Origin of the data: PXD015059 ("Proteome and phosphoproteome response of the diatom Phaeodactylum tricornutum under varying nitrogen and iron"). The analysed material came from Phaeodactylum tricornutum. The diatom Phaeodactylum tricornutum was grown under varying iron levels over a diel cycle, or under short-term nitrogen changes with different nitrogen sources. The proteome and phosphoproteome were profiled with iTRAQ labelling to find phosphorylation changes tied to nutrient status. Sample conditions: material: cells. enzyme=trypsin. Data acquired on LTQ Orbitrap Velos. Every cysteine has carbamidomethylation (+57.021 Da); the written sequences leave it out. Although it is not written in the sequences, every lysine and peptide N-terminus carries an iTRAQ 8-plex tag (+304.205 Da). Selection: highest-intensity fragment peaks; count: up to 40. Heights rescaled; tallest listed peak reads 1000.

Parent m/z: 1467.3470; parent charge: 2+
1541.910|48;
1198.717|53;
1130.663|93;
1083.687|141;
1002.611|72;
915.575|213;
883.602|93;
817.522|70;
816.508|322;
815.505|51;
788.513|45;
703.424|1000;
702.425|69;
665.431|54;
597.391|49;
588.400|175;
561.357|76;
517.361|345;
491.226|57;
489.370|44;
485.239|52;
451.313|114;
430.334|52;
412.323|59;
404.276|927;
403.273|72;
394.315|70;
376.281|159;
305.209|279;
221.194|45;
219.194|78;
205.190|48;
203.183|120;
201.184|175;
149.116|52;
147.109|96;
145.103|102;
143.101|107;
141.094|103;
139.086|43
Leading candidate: VLADIVSAGYVLTEDAEKK
Confidence: 99%
PTMs: only the fixed ones | Theoretical neutral mass: 2932.6889 Da | Precursor error: -3.2 ppm | Intensity explained: 71% | Bonds covered: 13 of 18 | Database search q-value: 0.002 | Observed mass: 2932.679 Da
Fragment ions: y1 at 451.313, y2 at 883.602, y4 at 1083.687, y5 at 1198.717, y8 at 1541.910, b1 at 404.276, b2 at 517.361, b3 at 588.400, b4 at 703.424, b5 at 816.508, b6 at 915.575, b7 at 1002.611, b9 at 1130.663, a1 at 376.281, a2 at 489.370, a5 at 788.513, tag ion at 305.209